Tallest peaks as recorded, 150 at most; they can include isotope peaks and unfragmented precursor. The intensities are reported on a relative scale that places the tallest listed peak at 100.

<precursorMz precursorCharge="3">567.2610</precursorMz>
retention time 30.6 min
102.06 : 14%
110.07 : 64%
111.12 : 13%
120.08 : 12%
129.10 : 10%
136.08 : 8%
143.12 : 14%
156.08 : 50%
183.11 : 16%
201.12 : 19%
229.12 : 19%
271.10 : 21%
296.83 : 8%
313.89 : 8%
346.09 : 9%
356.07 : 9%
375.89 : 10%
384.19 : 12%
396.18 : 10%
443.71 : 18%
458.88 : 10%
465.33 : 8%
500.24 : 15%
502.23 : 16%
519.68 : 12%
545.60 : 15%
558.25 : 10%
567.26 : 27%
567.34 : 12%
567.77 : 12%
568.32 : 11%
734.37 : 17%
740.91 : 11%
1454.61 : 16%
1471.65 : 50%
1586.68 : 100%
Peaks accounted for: y1+ = 156.08; y2+ = 271.10; y3+ = 384.19; y7+ = 734.37; y9++ = 500.24; y13+ = 1471.65; y14+ = 1586.68; b2+ = 229.12; a2+ = 201.12; parent+++ = 567.26; E immonium = 102.06; H immonium = 110.07
First choice: LDDDLEHQGGHVLDH (confidence 99%)
Elemental formula: C71H106N22O27 | Error: +0.8 ppm | Intensity explained: 59% | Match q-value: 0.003 | Source protein: Kininogen-1 (KNG1, P01042) | Neutral mass: 1698.761 Da

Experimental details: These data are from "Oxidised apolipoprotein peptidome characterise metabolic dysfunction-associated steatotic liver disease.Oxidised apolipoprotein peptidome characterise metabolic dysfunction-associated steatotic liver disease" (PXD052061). Sample species: Homo sapiens. Serum from patients with biopsy-confirmed metabolic dysfunction-associated steatotic liver disease (MASLD) and matched healthy controls was profiled by untargeted low molecular weight proteomics and peptidomics. The goal was to find circulating peptides, especially oxidised apolipoprotein fragments, that distinguish MASLD from controls and relate to disease stage and metabolic features. The sample: material: serum. Was there a digestion step? No, the peptides were measured without protease treatment. MS instrument: Q Exactive.